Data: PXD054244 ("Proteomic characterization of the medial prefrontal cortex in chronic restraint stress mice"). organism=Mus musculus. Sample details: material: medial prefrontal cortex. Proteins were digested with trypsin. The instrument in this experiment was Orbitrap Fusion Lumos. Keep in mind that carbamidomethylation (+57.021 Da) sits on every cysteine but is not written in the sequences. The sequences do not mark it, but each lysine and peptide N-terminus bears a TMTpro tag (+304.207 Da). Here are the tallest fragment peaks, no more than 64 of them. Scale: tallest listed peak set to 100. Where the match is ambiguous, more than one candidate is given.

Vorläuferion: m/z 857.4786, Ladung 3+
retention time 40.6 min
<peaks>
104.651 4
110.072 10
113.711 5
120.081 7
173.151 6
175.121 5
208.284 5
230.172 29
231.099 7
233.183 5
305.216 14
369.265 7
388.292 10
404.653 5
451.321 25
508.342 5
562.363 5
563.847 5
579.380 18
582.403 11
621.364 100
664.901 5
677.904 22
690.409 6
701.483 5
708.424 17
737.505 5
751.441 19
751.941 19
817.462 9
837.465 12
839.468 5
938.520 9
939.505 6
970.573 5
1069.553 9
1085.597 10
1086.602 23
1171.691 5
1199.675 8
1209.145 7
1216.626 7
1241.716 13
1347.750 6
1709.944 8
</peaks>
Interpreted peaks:
ion	m/z
y1 +K	451.321
y2 +Q	579.380
y3 +E	708.424
y4 +E	837.465
y5 +T	938.520
y6 +M	1069.553
y7 +F	1216.626
b1(2+) +K	369.265
b5(2+)	563.847
b6 +D	1241.716
b6(2+)	621.364
b7(2+) +I	677.904
b8(2+) +F	751.441
y3-H2O	690.409
int TE	231.099
immonium F	120.081
tag ion	305.216
b8(2+)+i	751.941
Call: KFGGQDIFMTEEQK
Estimated probability: 0.99
Calculated monoisotopic mass: 2569.4032 Da
Mass error: +4.2 ppm
Share of listed intensity explained: 60%
Cleavages seen: 10 of 13
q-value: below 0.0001
Order not fixed by the main ion series: F2-Q5